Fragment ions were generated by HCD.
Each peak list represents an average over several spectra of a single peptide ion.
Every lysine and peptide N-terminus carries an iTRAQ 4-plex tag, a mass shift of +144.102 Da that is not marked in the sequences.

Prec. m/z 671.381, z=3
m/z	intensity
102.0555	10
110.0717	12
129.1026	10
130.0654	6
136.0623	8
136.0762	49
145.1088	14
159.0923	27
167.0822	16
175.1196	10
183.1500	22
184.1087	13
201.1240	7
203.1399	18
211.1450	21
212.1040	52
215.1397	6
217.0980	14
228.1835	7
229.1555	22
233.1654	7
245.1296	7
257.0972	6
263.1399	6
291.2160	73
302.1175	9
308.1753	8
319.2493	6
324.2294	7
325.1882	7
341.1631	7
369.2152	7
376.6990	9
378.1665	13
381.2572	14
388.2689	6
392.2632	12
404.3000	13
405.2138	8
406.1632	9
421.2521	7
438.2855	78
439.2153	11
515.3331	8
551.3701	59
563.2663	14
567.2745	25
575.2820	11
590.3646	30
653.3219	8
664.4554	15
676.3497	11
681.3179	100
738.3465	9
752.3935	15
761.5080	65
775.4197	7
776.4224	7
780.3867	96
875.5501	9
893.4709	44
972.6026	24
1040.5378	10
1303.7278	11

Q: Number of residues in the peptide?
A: Residue count: 14.

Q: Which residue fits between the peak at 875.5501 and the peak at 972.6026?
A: The spacing comes out at 97.0525. That corresponds to proline (P), residue mass 97.0528.

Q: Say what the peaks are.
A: 291.22 [y1], 438.29 [y2], 551.37 [y3], 664.46 [y4], 761.51 [y5], 381.26 [y5^2], 875.55 [y6], 972.60 [y7], 308.18 [b1], 439.22 [b2], 567.27 [b3], 681.32 [b4], 780.39 [b5], 893.47 [b6], 1040.54 [b7], 653.32 [a4], 752.39 [a5], 183.15 [PL-28 internal], 184.11 [PN-28 internal], 211.15 [PL internal], 212.10 [PN internal], 245.13 [FP internal], 324.23 [PLL internal], 325.19 [NPL internal], 136.08 [immonium Y], 145.11 [intact tag]

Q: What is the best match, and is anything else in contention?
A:
1. YMQNVLFPNPLLFK (99%)

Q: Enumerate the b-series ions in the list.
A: b1, b2, b3, b4, b5, b6 and b7.

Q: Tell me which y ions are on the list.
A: y1, y2, y3, y4, y5, y6 and y7.

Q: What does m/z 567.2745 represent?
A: The ion b3 gives the peak at m/z 567.2745; it corresponds to the first 3 residues (YMQ), charge 1+.